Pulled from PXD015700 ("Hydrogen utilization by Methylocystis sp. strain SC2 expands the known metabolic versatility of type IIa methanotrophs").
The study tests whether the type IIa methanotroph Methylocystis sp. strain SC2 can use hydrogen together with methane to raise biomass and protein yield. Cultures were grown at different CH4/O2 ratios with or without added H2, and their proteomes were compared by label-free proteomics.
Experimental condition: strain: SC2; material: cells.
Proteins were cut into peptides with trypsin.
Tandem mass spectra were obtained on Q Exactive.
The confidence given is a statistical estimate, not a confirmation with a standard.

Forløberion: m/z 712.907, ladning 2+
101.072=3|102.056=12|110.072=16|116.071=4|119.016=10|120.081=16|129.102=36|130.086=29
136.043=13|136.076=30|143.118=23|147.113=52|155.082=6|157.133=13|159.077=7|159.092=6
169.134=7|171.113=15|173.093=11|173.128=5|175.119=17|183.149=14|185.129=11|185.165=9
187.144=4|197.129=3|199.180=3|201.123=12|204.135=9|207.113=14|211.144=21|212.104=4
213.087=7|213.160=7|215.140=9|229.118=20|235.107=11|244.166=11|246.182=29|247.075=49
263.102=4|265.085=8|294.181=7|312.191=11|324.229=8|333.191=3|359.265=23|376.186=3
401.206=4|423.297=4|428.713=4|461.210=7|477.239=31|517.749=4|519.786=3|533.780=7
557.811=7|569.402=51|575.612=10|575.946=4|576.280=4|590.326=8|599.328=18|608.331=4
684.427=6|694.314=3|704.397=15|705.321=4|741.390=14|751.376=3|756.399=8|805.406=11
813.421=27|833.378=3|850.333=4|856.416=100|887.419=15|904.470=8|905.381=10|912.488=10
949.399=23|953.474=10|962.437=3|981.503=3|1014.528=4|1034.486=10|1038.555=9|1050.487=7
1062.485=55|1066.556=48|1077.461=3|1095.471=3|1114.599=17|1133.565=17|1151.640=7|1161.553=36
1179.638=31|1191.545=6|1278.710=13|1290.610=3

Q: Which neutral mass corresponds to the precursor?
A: A neutral mass of 1423.799 Da follows from (m/z − 1.00728) × 2.

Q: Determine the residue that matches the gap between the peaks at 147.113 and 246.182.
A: Difference 99.069, in line with valine (V) (residue mass 99.068).

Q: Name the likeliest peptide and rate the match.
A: LRDQLDDPILVK
Confidence in the match: 95%

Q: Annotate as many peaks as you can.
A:
101.072 imm. Q
129.102 y1-H2O
130.086 y1-NH3
147.113 y1
246.182 y2
324.229 internal-PIL
359.265 y3
423.297 internal-PILV
428.713 b7^2+
477.239 b8^2+
533.780 b9^2+
569.402 y5
590.326 b10^2+
684.427 y6
704.397 precursor-NH3^2+
741.390 b6
856.416 b7
953.474 b8
1038.555 a9
1066.556 b9
1151.640 a10
1179.638 b10
1278.710 b11
Likely also present: TLDALVGPAASPGTR [z=2] - y1 175.119, b2 215.140, y3 333.191, b4 401.206, y8 756.399, y9 813.421, y10 912.488